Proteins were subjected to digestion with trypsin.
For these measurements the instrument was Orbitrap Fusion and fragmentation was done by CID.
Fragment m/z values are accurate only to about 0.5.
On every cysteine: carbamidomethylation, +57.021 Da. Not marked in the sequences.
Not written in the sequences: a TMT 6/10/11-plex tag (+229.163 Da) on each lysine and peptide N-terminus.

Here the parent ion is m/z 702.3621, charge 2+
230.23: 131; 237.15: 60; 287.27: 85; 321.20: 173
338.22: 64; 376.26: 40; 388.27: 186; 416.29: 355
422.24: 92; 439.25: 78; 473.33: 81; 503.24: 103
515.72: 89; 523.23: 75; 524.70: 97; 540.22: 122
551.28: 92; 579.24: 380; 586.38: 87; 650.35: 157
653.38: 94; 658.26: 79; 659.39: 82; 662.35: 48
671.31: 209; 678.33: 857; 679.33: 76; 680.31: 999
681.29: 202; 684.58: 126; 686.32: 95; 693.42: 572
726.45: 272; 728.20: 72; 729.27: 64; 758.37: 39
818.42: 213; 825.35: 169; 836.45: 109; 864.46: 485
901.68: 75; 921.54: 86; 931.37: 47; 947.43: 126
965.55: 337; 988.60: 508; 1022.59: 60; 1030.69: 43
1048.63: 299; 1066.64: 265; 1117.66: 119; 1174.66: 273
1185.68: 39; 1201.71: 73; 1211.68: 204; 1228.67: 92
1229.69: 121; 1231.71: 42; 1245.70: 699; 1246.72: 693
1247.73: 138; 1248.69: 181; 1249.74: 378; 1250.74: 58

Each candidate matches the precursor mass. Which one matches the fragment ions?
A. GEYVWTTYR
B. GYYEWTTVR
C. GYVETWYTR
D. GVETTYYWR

A, namely GEYVWTTYR. Counting the matched b and y ions gives 15 for A, 4 for B, 7 for C and 5 for D.

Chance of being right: 0.99
Fragment assignments:
678.33	b4
693.42	precursor-H2O++
988.60	y7
864.46	b5
579.24	b3
416.29	b2
965.55	b6
1048.63	b7-H2O
726.45	y5
1066.64	b7
1211.68	b8-H2O
388.27	a2
321.20	y2-NH3
825.35	y6
540.22	y4
1229.69	b8
1117.66	y8
422.24	y3-NH3
551.28	a3
287.27	b1
439.25	y3
679.33	b4 M+1
523.23	y4-NH3
1201.71	a8
338.22	y2